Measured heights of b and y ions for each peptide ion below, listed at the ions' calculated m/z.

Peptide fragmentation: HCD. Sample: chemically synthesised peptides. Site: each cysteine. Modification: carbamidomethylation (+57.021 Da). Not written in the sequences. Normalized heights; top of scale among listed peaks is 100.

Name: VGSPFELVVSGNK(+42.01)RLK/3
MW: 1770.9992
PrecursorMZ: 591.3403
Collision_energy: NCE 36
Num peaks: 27
147.113 10 y1
157.097 41 b2
244.129 9 b3
350.727 1 y5++
379.238 5 y6++
416.298 3 y3
422.754 17 y7++
472.288 16 y8++
488.250 6 b5
521.822 17 y9++
578.364 22 y10++
586.404 3 y4
642.885 30 y11++
700.446 8 y5
716.420 40 y12++
730.377 6 b7
757.468 34 y6
764.946 29 y13++
808.462 3 y14++
829.445 1 b8
836.973 12 y15++
844.500 100 y7
943.568 86 y8
1042.637 45 y9
1155.721 20 y10
1284.763 13 y11
1431.832 3 y12

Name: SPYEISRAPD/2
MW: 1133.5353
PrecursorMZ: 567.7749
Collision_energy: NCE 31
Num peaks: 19
185.092 43 b2
231.098 33 y2
302.135 7 y3
348.155 23 b3
417.211 8 b7++
452.730 6 b8++
458.236 11 y4
475.733 7 y8++
477.198 36 b4
524.259 66 y9++
545.268 70 y5
590.282 7 b5
658.352 100 y6
677.314 2 b6
787.394 86 y7
833.415 10 b7
904.452 16 b8
950.458 78 y8
1047.510 2 y9

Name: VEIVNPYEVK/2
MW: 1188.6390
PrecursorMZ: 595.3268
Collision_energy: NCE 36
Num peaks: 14
147.113 6 y1
229.118 100 b2
246.181 11 y2
318.174 2 y5++
342.202 17 b3
375.224 9 y3
441.271 1 b4
538.287 6 y4
635.340 64 y5
749.383 35 y6
815.430 1 b7
848.451 30 y7
961.535 26 y8
1090.578 6 y9

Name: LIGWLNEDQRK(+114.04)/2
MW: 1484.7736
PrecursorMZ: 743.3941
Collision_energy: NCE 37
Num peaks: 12
227.175 21 b2
261.156 15 y1
284.197 22 b3
417.257 8 y2
470.276 9 b4
545.315 100 y3
660.342 27 y4
789.385 29 y5
903.428 96 y6
1016.512 95 y7
1202.591 15 y8
1259.613 88 y9

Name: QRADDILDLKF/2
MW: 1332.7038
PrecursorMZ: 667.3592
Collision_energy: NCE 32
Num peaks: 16
166.086 6 y1
285.167 1 b2
294.181 22 y2
350.175 1 b6++
406.717 1 b7++
407.265 9 y3
464.230 6 b8++
471.231 5 b4
522.292 2 y4
586.258 20 b5
699.342 18 b6
748.460 1 y6
812.426 10 b7
927.453 100 b8
1040.537 35 b9
1168.632 1 b10

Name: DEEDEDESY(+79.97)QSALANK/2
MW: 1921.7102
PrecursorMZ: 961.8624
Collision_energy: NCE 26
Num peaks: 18
147.113 10 y1
245.077 56 b2
261.156 41 y2
332.193 100 y3
374.119 31 b3
445.277 68 y4
489.146 40 b4
516.314 15 y5
603.346 44 y6
618.189 14 b5
731.405 29 y7
733.216 9 b6
862.258 9 b7
974.434 37 y8
1061.466 81 y9
1190.509 14 y10
1305.536 68 y11
1434.578 9 y12

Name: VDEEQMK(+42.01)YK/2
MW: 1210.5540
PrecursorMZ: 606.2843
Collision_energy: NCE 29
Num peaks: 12
147.113 36 y1
215.103 96 b2
310.176 79 y2
344.145 20 b3
473.188 15 b4
480.282 64 y3
601.246 4 b5
611.322 69 y4
739.381 52 y5
868.423 55 y6
997.466 85 y7
1112.493 100 y8

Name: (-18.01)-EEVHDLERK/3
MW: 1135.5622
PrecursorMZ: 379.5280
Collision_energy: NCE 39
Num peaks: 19
147.113 12 y1
152.111 10 y2++
239.108 1 b4++
241.082 17 b2
273.174 13 y4++
296.622 1 b5++
303.214 43 y2
330.687 5 y5++
340.150 4 b3
353.164 2 b6++
399.217 74 y6++
432.257 67 y3
448.751 2 y7++
477.209 16 b4
545.341 58 y4
592.236 21 b5
660.367 100 y5
705.320 2 b6
797.426 10 y6

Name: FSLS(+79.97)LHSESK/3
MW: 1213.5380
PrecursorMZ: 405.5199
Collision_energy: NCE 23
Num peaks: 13
147.113 11 y1
234.145 28 y2
235.108 23 b2
294.143 4 y5++
350.685 6 y6++
363.187 2 y3
434.184 15 y7++
450.219 16 y4
490.726 18 y8++
534.242 100 y9++
587.278 13 y5
700.362 8 y6
867.361 8 y7

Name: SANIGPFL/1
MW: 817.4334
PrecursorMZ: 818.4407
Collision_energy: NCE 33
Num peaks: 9
159.076 15 b2
273.119 64 b3
279.170 36 y2
376.223 100 y3
386.203 9 b4
433.245 70 y4
443.225 15 b5
546.329 17 y5
687.346 4 b7